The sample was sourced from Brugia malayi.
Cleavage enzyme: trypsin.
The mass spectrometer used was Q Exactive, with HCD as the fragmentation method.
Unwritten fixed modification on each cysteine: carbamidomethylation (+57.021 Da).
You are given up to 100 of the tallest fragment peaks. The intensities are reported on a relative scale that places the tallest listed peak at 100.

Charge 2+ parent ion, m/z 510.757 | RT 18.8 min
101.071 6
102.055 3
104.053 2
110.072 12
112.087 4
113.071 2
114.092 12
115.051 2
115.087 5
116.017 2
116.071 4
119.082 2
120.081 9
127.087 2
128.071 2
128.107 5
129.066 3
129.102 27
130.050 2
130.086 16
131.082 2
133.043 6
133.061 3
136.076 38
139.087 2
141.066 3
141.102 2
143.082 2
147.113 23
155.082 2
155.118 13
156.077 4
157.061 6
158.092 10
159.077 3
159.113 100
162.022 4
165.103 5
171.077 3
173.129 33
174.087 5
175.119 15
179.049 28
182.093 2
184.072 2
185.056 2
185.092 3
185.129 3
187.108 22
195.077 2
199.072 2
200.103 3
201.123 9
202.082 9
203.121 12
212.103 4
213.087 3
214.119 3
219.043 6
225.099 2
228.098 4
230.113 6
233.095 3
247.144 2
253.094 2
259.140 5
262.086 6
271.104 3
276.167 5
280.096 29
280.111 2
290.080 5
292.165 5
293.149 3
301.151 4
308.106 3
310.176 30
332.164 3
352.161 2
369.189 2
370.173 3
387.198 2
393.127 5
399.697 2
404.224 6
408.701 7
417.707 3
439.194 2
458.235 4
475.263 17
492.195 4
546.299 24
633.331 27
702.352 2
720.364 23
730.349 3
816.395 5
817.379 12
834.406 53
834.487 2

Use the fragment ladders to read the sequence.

Neutral mass 1019.499 Da (precursor m/z 510.757, 2+).

y ladder (C-terminus first), start = water + proton (19.018):
y1 175.119: +156.101 = R
y2 276.167: +101.048 = T
y3 404.224: +128.057 = Q
y4 475.263: +71.039 = A
y5 546.299: +71.036 = A
y6 633.331: +87.032 = S
y7 720.364: +87.033 = S
y8 834.406: +114.042 = N
The last y ion falls 186.10 short of MH+, which corresponds to possibly S + V (order not shown)

b series, read from the N-terminus, starting from a proton (1.007):
b2 187.108: +186.101 = possibly S + V (order not shown)
b3 301.151: +114.043 = N

Reading, N- to C-terminus: [gap 186.101]NSSAAQTR (unresolved stretches are given as masses).

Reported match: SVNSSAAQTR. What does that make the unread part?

The gap of 186.101 is SV, calculated 186.100.
The peptide's calculated mass is 1019.500 Da.

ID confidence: firm, 99%
Ion assignments: y1 at 175.119; y2 at 276.167; y3 at 404.224; y4 at 475.263; y5 at 546.299; y6 at 633.331; y7 at 720.364; y8 at 834.406; y8^2 at 417.707; b2 at 187.108; b3 at 301.151; y1-17 at 158.092; y2-17 at 259.140; y3-17 at 387.198; y4-17 at 458.235; y7-18 at 702.352; y8-18 at 816.395; y8-17 at 817.379; y8-18^2 at 408.701; b4-18 at 370.173; a2 at 159.113; int AA-28 at 115.087; int SA-28 at 131.082; int SA-18 at 141.066; int AA at 143.082; int SA at 159.077; int NS-28 at 174.087; int NS-18 at 184.072; int AQ at 200.103; int NS at 202.082; int QT-18 at 212.103; int VN at 214.119; int QT at 230.113; immonium Q at 101.071; immonium R-17 at 112.087